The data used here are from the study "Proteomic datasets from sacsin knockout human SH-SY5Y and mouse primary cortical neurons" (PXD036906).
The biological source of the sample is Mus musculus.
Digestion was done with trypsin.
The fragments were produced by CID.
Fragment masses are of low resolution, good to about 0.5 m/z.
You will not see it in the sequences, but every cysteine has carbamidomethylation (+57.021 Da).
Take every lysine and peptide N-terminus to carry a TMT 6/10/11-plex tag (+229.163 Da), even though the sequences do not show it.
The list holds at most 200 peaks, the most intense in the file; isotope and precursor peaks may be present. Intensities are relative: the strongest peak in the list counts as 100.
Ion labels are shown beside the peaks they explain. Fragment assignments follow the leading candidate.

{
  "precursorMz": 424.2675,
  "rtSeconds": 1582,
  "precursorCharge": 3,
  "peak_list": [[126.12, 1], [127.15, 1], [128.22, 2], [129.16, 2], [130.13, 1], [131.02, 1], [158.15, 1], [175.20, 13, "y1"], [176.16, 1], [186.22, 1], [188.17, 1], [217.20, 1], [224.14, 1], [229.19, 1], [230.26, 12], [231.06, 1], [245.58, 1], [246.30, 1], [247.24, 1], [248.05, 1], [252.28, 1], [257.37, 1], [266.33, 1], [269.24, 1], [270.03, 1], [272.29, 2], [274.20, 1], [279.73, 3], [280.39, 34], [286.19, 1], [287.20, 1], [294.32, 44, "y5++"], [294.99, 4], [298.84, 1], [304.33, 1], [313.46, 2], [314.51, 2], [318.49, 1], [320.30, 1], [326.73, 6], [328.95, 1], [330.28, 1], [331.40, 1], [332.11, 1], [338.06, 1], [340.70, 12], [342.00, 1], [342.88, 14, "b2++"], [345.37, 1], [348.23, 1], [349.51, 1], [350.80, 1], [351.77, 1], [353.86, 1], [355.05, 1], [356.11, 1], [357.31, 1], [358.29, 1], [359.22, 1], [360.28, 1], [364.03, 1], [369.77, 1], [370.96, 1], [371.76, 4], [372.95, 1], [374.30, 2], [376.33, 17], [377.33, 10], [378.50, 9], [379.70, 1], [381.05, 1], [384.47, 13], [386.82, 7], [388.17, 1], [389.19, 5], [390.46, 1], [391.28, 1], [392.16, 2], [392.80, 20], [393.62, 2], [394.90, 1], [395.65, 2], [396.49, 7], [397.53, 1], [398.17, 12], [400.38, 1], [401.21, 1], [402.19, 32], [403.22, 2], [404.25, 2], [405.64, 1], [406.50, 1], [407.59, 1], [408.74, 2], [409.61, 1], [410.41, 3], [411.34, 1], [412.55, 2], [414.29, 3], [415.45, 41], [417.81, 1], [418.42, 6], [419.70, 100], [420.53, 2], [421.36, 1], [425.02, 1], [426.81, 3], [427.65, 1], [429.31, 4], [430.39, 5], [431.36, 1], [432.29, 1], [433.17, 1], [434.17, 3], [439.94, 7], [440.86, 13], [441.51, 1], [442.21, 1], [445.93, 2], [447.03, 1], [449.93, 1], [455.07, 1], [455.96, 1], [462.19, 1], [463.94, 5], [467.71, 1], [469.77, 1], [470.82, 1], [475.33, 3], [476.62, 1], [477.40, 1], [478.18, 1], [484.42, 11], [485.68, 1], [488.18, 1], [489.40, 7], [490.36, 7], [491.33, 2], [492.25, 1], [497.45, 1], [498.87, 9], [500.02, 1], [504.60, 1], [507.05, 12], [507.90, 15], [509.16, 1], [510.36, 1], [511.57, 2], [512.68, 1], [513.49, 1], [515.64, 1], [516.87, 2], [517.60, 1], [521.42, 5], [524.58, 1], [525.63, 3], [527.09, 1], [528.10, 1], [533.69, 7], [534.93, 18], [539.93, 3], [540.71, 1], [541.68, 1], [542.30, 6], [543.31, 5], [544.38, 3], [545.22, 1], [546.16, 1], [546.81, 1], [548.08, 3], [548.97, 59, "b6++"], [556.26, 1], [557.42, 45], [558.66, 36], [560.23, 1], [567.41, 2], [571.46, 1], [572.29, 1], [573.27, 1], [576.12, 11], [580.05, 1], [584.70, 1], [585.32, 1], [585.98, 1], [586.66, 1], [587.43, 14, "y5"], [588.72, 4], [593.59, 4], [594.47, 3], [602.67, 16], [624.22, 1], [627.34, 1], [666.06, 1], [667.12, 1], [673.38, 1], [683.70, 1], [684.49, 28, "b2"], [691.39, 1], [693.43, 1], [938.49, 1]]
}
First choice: PKPSLDR (tentative, 60%)
Observed mass: 1269.781 Da